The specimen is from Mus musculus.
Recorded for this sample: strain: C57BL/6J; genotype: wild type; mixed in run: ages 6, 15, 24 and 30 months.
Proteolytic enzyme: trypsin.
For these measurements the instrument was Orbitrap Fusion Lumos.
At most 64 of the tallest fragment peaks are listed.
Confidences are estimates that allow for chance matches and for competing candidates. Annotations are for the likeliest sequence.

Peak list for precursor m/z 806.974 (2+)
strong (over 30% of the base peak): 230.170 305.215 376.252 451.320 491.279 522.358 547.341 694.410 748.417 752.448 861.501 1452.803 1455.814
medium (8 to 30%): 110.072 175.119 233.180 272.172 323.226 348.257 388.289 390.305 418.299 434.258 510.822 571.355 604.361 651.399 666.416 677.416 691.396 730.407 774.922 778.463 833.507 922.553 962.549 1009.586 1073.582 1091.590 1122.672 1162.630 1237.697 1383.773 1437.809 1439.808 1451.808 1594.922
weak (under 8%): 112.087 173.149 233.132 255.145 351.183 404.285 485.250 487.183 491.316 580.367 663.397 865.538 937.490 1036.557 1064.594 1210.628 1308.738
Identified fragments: 451.320: y1, 522.358: y2, 651.399: y3, 752.448: y4, 865.538: y5, 922.553: y6, 1009.586: y7, 1122.672: y8, 1237.697: y9, 376.252: b1, 491.279: b2, 604.361: b3, 691.396: b4, 748.417: b5, 861.501: b6, 962.549: b7, 1091.590: b8, 1162.630: b9, 730.407: b5-H2O, 1073.582: b8-H2O, 348.257: a1, 663.397: a4, 833.507: a6, 305.215: tag ion
Assignment: (tmtpro)-ADLSGITEAK(tmtpro)
How sure: almost certain
Mods: a TMTpro tag on the N-terminus and a TMTpro tag on K10; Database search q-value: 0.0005; Observed mass: 1611.933 Da; Specificity: one end was not made by the enzyme; Residues the ladder does not order: none